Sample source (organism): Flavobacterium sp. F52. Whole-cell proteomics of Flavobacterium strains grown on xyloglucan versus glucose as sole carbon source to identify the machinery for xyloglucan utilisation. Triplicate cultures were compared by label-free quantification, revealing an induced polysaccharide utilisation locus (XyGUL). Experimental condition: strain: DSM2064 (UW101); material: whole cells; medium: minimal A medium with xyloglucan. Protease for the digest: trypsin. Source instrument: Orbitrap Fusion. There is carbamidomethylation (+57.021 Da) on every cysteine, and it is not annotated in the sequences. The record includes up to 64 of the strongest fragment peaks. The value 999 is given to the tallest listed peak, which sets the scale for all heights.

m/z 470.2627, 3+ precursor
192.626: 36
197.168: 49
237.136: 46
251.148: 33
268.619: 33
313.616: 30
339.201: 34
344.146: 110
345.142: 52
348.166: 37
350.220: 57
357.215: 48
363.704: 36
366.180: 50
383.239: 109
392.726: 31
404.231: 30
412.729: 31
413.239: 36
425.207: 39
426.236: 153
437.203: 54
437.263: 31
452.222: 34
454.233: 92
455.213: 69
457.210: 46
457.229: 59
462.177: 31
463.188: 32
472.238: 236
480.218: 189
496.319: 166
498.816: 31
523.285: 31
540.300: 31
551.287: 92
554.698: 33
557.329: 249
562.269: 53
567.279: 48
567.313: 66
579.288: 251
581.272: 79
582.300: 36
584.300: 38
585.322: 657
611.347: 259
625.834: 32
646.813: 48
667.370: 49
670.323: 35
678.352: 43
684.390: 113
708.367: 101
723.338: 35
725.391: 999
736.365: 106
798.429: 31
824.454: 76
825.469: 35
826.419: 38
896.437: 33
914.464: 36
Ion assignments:
383.239 y3
496.319 y4
611.347 y5
725.391 y6
824.454 y7
412.729 y7(2+)
584.300 y10(2+)
357.215 b3
472.238 b4
585.322 b5
684.390 b6
798.429 b7
457.229 b8(2+)
582.300 b10(2+)
708.367 y6-NH3
339.201 b3-H2O
454.233 b4-H2O
455.213 b4-NH3
567.313 b5-H2O
667.370 b6-NH3
896.437 b8-NH3
557.329 a5
251.148 int(IH)
344.146 int(IDD)
480.218 int(NDIH)
Peptide candidates:
* KIDDLVNDIHVK (99%)
PTMs: none | Formula: C62H105N17O20 | Monoisotopic mass: 1407.7722 Da | Precursor mass error: -4.2 ppm | Bonds covered: 9 of 11 | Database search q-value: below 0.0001 | Observed mass: 1407.766 Da | Order not fixed by the main ion series: K1-I2, V11-K12